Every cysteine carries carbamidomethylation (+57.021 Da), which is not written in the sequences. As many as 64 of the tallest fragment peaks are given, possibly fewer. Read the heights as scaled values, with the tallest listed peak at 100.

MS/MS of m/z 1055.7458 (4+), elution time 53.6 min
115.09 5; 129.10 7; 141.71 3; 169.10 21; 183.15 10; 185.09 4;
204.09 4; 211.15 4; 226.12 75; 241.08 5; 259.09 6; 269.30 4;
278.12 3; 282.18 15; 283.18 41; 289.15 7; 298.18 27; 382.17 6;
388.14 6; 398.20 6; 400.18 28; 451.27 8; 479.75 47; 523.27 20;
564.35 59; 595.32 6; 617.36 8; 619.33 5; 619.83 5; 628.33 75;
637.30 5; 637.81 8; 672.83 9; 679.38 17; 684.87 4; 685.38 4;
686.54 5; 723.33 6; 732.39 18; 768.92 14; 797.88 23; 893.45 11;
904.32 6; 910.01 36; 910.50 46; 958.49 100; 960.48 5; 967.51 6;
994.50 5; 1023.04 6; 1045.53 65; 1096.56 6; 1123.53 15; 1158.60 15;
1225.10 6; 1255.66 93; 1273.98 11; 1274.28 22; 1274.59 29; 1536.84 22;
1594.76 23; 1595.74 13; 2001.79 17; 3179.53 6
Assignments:
* 617.36 = y5
* 732.39 = y6
* 958.49 = y8
* 479.75 = y8²⁺
* 1045.53 = y9
* 523.27 = y9²⁺
* 1158.60 = y10
* 1255.66 = y11
* 628.33 = y11²⁺
* 684.87 = y12²⁺
* 1536.84 = y14
* 768.92 = y14²⁺
* 910.01 = y17²⁺
* 967.51 = y18²⁺
* 1225.10 = y22²⁺
* 400.18 = b4
* 723.33 = b7
* 893.45 = b9
* 994.50 = b10
* 1123.53 = b11
* 619.33 = y11-H2O²⁺
* 1023.04 = y19-NH3²⁺
* 382.17 = b4-H2O
* 169.10 = internal PA
* 183.15 = internal LP-CO
* 185.09 = internal SP
* 211.15 = internal LP
* 226.12 = internal PQ
* 241.08 = internal EE-H2O
* 259.09 = internal EE
* 282.18 = internal PAL
* 283.18 = internal PGK
* 298.18 = internal PLS
* 388.14 = internal EEE
* 398.20 = internal DPGK
* 451.27 = internal PGKPA
* 564.35 = internal PGKPAL
* 595.32 = internal PPEGLT
* 619.83 = y11-H2O²⁺+i
* 910.50 = y17²⁺+i
Plausible peptides:
1) SSPQPPEGLTEMEEEEEEEQDPGKPALPLSPEDLESLR as its M+1 isotope (90%)
Chemical formula: C178H280N44O72S; Calculated mass: 4217.9322 Da; Matched intensity: 80%; Bonds covered: 16 of 37; Protein match: Interleukin-17 receptor A (IL17RA, Q96F46); Residues: 800-837; Organism: Homo sapiens

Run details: Origin (species): Homo sapiens. Digestion protease: trypsin. Precursors were fragmented using HCD.